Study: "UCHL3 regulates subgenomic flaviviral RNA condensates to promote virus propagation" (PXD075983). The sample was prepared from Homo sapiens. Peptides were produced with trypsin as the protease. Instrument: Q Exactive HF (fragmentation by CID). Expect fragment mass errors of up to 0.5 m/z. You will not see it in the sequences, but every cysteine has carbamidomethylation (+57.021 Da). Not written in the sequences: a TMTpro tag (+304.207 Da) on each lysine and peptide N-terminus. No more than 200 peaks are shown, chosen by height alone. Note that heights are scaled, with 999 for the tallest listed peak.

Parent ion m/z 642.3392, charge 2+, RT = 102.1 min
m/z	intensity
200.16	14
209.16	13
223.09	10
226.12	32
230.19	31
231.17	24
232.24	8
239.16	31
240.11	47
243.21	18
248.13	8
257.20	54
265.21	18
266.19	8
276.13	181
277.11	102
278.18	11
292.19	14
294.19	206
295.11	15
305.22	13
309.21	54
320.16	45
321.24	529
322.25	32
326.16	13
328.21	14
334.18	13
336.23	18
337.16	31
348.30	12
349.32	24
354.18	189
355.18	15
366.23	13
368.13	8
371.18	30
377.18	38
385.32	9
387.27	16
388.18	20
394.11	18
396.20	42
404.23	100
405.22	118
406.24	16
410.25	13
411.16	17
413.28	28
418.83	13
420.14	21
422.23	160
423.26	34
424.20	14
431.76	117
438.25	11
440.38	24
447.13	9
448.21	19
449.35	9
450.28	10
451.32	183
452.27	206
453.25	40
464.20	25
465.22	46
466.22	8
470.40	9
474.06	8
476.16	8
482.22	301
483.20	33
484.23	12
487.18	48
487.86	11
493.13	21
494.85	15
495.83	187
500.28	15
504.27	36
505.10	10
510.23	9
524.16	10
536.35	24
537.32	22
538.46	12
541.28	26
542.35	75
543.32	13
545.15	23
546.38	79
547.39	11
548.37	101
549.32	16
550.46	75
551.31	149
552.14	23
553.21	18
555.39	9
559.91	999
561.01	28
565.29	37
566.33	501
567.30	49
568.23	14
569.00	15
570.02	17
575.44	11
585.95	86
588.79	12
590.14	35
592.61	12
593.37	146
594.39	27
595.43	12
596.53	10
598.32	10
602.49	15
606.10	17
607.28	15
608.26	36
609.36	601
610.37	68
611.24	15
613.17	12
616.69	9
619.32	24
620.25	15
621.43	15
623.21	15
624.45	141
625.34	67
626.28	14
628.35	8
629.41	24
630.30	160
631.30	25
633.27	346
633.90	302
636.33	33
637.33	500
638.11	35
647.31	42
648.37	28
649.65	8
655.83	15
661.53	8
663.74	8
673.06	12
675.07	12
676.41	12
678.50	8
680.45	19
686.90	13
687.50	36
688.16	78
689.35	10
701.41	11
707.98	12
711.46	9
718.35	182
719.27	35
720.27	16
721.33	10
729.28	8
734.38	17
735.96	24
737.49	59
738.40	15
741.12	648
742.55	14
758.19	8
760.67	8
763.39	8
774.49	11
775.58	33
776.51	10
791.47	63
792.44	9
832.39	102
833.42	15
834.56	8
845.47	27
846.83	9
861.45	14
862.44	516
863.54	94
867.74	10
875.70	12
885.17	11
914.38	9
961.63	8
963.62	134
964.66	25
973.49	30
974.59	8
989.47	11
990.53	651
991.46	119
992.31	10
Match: FNAPGAQQF (99%)
Modifications: only the fixed ones
Elemental formula: C53[13C]7H87N13[15N]2O16
Theoretical neutral mass: 1282.6631 Da
Precursor error: +0.6 ppm
Matched intensity: 42%
Neutral mass: 1282.664 Da
Interpreted peaks:
294.19  y2 +QF
422.23  y3 +Q
647.31  y6 +PGA
718.35  y7 +A
832.39  y8 +N
452.27  b1 +F
566.33  b2 +N
637.33  b3 +A
791.47  b5 +PG
862.44  b6 +A
990.53  b7 +Q
276.13  y2-H2O
404.23  y3-H2O
405.22  y3-NH3
630.30  y6-NH3
548.37  b2-H2O
619.32  b3-H2O
845.47  b6-NH3
973.49  b7-NH3
609.36  a3
633.27  prec-H2O++
406.24  y3-NH3 isotope
423.26  y3 isotope
453.25  b1 isotope
567.30  b2 isotope
631.30  y6-NH3 isotope
719.27  y7 isotope
792.44  b5 isotope
833.42  y8 isotope
863.54  b6 isotope
974.59  b7-NH3 isotope
991.46  b7 isotope